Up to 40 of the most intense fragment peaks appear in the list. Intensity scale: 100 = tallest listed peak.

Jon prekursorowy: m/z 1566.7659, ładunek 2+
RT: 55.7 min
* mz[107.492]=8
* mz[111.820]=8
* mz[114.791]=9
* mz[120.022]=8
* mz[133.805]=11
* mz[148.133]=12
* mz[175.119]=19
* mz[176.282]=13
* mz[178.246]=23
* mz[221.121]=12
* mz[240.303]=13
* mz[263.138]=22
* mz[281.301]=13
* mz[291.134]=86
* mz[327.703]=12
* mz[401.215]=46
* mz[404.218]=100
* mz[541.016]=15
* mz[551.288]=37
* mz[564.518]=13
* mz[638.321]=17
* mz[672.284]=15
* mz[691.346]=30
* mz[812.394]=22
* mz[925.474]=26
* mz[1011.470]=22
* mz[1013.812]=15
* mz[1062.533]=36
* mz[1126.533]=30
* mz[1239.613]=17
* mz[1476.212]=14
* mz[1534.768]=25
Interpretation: (+26.02)-TYIFSASNTPSATAAALEALHIM(+15.99)QAEPER (0.40)
Matched peaks: y1 = 175.119 | a2 = 263.138 | b2 = 291.134 | y3 = 401.215 | b3 = 404.218 | b4 = 551.288 | b5 = 638.321 | b6-H2O = 691.346 | y7-CH4SO = 812.394 | y8-CH4SO = 925.474 | b9 = 1011.470 | y9-CH4SO = 1062.533 | y9 = 1126.533 | y10 = 1239.613 | y13-H2O = 1534.768

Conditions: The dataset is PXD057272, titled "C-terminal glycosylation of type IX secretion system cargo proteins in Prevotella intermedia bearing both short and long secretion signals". The sample comes from Prevotella intermedia ATCC 25611 = DSM 20706. Proteolytic enzyme: trypsin. Instrument = Orbitrap Fusion Lumos.